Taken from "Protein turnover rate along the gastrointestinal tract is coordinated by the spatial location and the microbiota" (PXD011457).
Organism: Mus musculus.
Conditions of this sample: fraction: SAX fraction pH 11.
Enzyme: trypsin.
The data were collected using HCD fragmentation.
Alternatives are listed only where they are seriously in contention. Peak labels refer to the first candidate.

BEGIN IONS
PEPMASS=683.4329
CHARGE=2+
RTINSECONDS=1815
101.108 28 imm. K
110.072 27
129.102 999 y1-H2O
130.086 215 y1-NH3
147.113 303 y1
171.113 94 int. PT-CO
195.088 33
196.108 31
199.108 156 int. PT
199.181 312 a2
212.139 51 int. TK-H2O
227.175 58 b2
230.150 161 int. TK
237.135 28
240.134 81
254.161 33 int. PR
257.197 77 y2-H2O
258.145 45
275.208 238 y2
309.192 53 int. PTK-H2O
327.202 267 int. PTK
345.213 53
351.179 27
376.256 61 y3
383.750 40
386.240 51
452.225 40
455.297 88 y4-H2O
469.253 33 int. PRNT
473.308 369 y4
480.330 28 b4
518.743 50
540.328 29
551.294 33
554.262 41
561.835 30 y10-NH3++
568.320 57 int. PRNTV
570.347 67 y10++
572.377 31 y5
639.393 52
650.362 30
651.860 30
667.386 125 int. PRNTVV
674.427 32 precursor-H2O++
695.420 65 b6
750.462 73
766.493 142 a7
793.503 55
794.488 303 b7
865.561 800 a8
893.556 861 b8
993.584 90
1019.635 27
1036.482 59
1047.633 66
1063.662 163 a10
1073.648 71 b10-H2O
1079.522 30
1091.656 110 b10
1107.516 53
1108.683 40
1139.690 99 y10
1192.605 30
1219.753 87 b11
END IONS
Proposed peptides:
1. LIPRNTVVPTKK [99%]
Chemical formula: C62H112N18O16
Error: +0.6 ppm
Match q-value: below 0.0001
Source protein: Endoplasmic reticulum chaperone BiP (Hspa5, P20029)
Position in protein: 437-448